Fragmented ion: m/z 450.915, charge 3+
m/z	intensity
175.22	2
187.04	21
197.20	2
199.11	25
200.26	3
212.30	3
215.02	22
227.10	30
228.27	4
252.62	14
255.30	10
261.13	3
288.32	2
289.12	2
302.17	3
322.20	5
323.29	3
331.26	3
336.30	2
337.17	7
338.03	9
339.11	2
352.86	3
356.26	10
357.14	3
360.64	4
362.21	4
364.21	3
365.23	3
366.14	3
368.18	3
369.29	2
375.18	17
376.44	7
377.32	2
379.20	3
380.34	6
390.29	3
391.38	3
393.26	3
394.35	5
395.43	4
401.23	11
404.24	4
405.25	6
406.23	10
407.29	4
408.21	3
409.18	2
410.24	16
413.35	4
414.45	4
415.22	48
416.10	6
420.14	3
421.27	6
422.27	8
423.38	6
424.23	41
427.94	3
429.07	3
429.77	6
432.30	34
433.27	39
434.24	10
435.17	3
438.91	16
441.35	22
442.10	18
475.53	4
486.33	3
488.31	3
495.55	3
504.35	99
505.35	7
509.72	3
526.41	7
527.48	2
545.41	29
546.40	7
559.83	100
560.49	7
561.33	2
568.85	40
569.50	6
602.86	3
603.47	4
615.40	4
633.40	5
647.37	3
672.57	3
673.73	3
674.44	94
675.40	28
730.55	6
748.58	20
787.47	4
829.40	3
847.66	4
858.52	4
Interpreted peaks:
504.35  y4
252.62  y4^2
603.47  y5
410.24  y7^2
438.91  y8^2
568.85  y10^2
215.02  b2
362.21  b3
647.37  b6
748.58  b7
375.18  b7^2
424.23  b8^2
401.23  y7-H2O^2
415.22  b8-H2O^2
187.04  a2
505.35  y4+i
Shortlist: {"DVFLGDTVPFIK": 0.99}
Modifications: none | Calculated monoisotopic mass: 1349.7231 Da | Matched intensity: 34% | Backbone bonds with an ion: 7 of 11 | Protein: PDZ domain-containing protein 8 (Pdzd8, B9EJ80) | Location: 146-157 | Stretches of unproven order: D1-V2, P9-K12

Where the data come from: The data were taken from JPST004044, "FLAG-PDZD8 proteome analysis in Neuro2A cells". The sample derives from Mus musculus. Experimental condition: strain: Neuro2A; material: cells; extract: FLAG immunoprecipitate. The protease here was trypsin. The mass spectrometer was LTQ Orbitrap. Fragments were measured at unit resolution, so match them within 0.5 m/z.